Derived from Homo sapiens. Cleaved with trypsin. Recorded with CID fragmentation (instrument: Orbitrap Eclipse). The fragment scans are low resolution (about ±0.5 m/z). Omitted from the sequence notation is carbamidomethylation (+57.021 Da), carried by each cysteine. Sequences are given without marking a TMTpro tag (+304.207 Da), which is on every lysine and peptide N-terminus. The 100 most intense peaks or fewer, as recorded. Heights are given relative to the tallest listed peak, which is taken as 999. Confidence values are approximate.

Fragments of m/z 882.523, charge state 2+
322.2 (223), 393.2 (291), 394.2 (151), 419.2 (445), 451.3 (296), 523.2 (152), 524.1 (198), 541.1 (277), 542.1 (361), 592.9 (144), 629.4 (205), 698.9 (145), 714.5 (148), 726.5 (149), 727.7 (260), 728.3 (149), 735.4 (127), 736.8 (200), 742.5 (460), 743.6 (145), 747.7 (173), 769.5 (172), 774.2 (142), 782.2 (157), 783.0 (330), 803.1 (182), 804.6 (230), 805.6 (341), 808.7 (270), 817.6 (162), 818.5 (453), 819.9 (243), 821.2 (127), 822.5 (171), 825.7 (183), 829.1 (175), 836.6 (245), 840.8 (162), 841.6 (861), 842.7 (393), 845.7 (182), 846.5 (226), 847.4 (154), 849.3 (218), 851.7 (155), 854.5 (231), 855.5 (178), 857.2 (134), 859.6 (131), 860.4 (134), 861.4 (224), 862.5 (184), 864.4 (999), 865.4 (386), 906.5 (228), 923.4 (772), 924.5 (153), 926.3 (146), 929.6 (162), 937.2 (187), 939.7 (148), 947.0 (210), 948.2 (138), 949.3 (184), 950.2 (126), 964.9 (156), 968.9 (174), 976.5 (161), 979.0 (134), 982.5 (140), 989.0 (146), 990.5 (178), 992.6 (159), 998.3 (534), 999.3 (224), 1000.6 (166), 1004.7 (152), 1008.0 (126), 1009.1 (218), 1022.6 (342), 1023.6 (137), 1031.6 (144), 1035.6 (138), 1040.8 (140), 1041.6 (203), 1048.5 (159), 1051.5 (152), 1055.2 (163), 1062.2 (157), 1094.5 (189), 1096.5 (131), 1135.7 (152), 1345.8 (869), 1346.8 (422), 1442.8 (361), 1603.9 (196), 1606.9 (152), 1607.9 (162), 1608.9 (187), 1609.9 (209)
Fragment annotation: 322.2 -> y2+ +FR | 923.4 -> y7+ | 1022.6 -> y8+ +V | 1135.7 -> y9+ +L | 1345.8 -> y11+ +PL | 419.2 -> b1+ +N | 629.4 -> b3+ +PL | 742.5 -> b4+ +L | 841.6 -> b5+ +V | 1442.8 -> b10+ | 906.5 -> y7-NH3+ | 714.5 -> a4+ | 743.6 -> b4+ isotope | 842.7 -> b5+ isotope | 924.5 -> y7+ isotope | 1023.6 -> y8+ isotope | 1346.8 -> y11+ isotope
Leading candidate: NPLLVPLLYDFR
Est. probability: 95%
Other contenders: -
Modifications: only the fixed ones
Matched intensity: 27%
Backbone bonds with an ion: 5 of 11
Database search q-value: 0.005
Protein match: Histone-lysine N-methyltransferase SETDB1 (SETDB1, Q15047)
Taxon: Homo sapiens
Stretches of unproven order: P2-L3, P6-D10, F11-R12